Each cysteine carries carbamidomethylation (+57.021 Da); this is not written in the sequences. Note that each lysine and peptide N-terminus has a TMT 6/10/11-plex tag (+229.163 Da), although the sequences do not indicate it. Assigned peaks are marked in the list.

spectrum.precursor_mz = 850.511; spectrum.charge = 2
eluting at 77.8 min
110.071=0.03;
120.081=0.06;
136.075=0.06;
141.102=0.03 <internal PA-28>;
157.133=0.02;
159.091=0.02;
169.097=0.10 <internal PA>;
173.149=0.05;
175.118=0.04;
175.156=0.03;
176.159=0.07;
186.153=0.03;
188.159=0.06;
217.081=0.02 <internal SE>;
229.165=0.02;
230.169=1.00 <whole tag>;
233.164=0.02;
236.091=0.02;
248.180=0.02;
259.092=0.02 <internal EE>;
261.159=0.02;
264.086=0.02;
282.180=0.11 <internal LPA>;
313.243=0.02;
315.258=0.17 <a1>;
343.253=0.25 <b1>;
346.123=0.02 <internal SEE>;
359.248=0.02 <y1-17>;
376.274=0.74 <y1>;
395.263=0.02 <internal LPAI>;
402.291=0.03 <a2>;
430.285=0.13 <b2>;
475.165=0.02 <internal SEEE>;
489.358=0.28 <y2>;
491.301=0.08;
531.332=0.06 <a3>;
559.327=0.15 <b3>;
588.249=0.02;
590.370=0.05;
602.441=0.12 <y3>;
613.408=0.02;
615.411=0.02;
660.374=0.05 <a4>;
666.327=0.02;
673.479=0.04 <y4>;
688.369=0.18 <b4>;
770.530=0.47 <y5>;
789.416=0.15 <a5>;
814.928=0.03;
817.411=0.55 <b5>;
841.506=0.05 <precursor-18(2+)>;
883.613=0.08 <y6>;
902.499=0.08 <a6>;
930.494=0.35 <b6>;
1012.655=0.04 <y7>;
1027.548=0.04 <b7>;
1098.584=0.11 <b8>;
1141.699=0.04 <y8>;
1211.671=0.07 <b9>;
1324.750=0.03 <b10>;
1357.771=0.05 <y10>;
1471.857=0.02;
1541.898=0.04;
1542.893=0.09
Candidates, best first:
1. LSEEELPAILK	99%
Modifications: only the fixed ones
Chemical formula: C72[13C]8H136N14[15N]2O23
Monoisotopic mass: 1699.0173 Da
Explained intensity: 85%

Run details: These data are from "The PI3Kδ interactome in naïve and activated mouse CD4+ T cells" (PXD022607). The sample under study is from Mus musculus. Experimental condition: material: CD4+ T cell blasts; extract: streptavidin affinity purification; mixed: p110δ-AviTag vs control pull-down, unstimulated vs TCR-stimulated. Digested with trypsin. Fragmentation: HCD; instrument: Q Exactive Plus.